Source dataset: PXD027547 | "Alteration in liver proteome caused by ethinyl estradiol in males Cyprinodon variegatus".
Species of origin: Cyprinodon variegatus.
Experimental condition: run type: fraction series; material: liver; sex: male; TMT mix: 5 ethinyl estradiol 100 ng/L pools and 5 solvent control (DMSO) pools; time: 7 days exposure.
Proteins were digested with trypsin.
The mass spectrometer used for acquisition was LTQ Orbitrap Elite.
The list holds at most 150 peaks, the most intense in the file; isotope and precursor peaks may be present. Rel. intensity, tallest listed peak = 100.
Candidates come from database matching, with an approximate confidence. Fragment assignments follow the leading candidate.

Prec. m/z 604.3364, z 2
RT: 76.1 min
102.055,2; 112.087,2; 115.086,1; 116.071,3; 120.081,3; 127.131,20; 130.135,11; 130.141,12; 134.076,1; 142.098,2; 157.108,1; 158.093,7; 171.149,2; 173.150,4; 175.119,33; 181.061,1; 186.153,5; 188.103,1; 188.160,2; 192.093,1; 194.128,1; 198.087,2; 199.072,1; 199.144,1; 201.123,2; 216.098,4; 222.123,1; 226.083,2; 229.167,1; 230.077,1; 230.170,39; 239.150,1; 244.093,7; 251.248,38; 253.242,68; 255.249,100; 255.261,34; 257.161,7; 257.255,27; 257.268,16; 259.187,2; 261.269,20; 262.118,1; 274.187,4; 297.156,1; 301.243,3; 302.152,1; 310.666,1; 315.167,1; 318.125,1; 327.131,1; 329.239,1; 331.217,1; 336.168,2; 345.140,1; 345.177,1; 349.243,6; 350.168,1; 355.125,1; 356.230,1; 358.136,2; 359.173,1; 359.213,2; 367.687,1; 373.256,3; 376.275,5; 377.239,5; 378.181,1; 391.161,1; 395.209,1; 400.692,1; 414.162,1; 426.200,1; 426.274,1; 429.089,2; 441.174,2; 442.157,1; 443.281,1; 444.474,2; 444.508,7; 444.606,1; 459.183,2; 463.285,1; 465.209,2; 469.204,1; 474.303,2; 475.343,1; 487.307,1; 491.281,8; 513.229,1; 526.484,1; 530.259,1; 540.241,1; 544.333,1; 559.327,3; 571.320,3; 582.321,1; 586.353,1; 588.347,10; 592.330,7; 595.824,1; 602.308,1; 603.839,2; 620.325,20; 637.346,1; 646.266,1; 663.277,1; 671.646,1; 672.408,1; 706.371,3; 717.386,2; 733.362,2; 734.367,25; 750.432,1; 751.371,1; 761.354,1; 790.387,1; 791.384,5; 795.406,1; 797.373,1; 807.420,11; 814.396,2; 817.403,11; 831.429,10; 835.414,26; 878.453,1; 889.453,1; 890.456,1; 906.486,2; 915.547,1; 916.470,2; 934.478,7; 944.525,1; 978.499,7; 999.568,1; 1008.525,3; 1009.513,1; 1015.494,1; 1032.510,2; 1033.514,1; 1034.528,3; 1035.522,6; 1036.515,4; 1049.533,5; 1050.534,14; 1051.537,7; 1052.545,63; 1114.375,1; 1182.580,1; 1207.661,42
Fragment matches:
imm. E: 102.06
imm. R-NH3: 112.09
imm. F: 120.08
tag reporter: 127.13
tag reporter: 130.14
tag reporter: 130.14
y1-H2O: 157.11
y1-NH3: 158.09
y1: 175.12
tag ion: 230.17
y2-NH3: 257.16
y2: 274.19
internal NTV-H2O: 297.16
internal NTV: 315.17
internal ENT-H2O: 327.13
internal ENT: 345.14
a1: 349.24
y3-NH3: 356.23
internal NEN: 358.14
y3: 373.26
b1: 377.24
internal NENT: 459.18
a2: 463.29
y4: 474.30
b2: 491.28
y5-NH3: 571.32
y5: 588.35
a3: 592.33
parent-NH3²⁺: 595.82
b3-H2O: 602.31
b3: 620.33
a4: 706.37
y6: 717.39
b4: 734.37
a5: 807.42
b5-H2O: 817.40
y7: 831.43
b5: 835.41
a6: 906.49
b6-H2O: 916.47
b6: 934.48
parent: 1207.66
Assignment: (+229.16)-FNENTVVR
Probability correct: 99%
Close rivals: n/a
Formula: C50[13C]4H87N14[15N]O16
Calculated mass: 1206.6560 Da
Cleavages seen: 7 of 7
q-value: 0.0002
Neutral mass: 1206.658 Da